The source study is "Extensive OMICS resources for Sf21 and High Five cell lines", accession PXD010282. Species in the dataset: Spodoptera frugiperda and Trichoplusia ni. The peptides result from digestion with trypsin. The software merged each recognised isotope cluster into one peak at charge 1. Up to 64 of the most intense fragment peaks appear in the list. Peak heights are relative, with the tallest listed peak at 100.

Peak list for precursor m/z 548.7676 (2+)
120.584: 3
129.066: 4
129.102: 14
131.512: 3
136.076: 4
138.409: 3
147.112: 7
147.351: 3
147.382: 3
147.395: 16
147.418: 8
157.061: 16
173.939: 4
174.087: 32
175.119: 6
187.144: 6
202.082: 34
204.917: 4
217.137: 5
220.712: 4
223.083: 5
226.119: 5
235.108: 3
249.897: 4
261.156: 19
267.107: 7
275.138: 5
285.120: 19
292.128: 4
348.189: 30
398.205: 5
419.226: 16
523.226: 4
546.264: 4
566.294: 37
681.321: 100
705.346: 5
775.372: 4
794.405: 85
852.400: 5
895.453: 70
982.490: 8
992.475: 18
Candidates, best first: {"NSTLDFASNK": "confident"}
Formula: C46H73N13O18
Intensity explained: 75%
Precursor neutral mass: 1095.521 Da
Fragment annotation:
* 129.102 = y_1-H2O
* 147.112 = y_1
* 174.087 = a_2
* 202.082 = b_2
* 261.156 = y_2
* 275.138 = a_3
* 285.120 = b_3-H2O
* 348.189 = y_3
* 398.205 = b_4-H2O
* 419.226 = y_4
* 566.294 = y_5
* 681.321 = y_6
* 794.405 = y_7
* 895.453 = y_8
* 982.490 = y_9